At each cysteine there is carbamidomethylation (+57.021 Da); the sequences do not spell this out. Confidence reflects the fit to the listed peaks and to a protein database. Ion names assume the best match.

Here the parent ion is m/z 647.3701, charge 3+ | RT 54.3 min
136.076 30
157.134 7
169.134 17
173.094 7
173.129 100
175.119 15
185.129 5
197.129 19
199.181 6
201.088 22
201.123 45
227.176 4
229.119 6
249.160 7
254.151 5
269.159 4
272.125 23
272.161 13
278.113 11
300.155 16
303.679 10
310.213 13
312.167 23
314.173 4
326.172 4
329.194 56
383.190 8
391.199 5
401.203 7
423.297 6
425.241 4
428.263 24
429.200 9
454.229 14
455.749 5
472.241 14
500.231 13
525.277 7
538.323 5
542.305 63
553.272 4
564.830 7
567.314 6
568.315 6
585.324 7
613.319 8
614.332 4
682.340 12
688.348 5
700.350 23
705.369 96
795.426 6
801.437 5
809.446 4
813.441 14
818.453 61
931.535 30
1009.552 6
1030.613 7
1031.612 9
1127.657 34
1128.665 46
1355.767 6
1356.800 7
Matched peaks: 173.129: a2, 705.369: y6, 542.305: y5, 818.453: y7, 329.194: y3, 1128.665: y10 iso1, 201.123: b2, 1127.657: y10, 136.076: immonium Y, 931.535: y8, 428.263: y4, 272.125: int AEA, 700.350: b7, 312.167: y3-17, 201.088: int AE, 197.129: int PV, 169.134: int PV-28, 300.155: int AID, 175.119: y1, 454.229: b5-18, 813.441: b8, 472.241: b5, 272.161: b3, 310.213: int LPV, 682.340: b7-18, 278.113: int YN, 429.200: int EAID, 1031.612: y9 iso1, 383.190: b4-18, 1030.613: y9, 401.203: b4, 173.094: int AE-28, 157.134: int IA-28, 525.277: y5-17, 585.324: b6, 199.181: int IL-28, 795.426: b8-18, 229.119: int ID, 567.314: b6-18, 1009.552: b10, 423.297: int LPVI, 1355.767: y12, 185.129: int IA, 688.348: y6-17, 391.199: int LYN, 254.151: b3-18, 425.241: int DLPV, 326.172: int DLP, 227.176: int IL, 314.173: int IAE
Top hit: SIAEAIDLPVILYNVPGR, probability 99%
Calculated mass: 1939.0779 Da
Error: +5.5 ppm
Backbone bonds with an ion: 15 of 17
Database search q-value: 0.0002
Protein match: 4-hydroxy-tetrahydrodipicolinate synthase (dapA, A0A119UPL4)
Neutral mass: 1939.088 Da
Stretches of unproven order: S1-I2, P16-G17

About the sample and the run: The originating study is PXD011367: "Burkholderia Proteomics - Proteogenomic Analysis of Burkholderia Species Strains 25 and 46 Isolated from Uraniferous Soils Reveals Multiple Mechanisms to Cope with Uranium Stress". Origin (species): Burkholderia sp. H5.7(2011). Sample conditions: strain: SRS-46; genome: SAMN08567954; material: cells; treatment: untreated (no uranium); dose: 0 µM uranium; time: 1 day; medium: 4 M medium with 0.04% yeast extract. Digestion of the proteins employed trypsin. MS/MS acquired on Q Exactive.